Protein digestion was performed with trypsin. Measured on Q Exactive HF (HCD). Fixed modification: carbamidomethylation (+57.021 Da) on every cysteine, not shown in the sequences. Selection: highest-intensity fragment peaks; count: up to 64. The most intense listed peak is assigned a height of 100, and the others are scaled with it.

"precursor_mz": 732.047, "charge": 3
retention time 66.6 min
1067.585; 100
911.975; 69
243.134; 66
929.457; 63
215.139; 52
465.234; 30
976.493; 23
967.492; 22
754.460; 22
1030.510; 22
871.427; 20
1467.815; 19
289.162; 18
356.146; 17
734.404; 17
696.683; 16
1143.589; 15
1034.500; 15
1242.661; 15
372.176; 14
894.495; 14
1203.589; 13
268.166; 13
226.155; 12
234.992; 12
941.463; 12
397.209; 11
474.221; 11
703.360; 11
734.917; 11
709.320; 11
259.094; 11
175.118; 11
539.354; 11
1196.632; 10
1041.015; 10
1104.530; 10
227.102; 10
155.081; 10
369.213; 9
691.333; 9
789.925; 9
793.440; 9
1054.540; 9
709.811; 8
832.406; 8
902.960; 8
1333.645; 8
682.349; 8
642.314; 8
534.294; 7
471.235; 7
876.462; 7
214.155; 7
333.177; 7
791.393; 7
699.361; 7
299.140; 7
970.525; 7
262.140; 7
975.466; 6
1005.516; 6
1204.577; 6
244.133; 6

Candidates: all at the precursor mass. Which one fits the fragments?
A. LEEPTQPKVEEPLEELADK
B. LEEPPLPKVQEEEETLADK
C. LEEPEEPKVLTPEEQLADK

Answer: C

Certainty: 99%
What each peak is: 215.14 = a2; 226.16 = internal PK; 227.10 = internal EP; 243.13 = b2; 244.13 = y2-H2O; 259.09 = internal EE; 262.14 = y2; 333.18 = y3; 356.15 = internal EEP; 372.18 = b3; 465.23 = y8^2; 539.35 = internal PKVLT; 703.36 = y6; 734.40 = y13^2; 789.93 = y14-H2O^2; 832.41 = y7; 902.96 = y16-H2O^2; 911.98 = y16^2; 929.46 = y8; 967.49 = y17-H2O^2; 976.49 = y17^2; 1030.51 = y9; 1034.50 = b9-NH3; 1041.02 = y18^2; 1143.59 = y10; 1242.66 = y11; 1467.82 = y13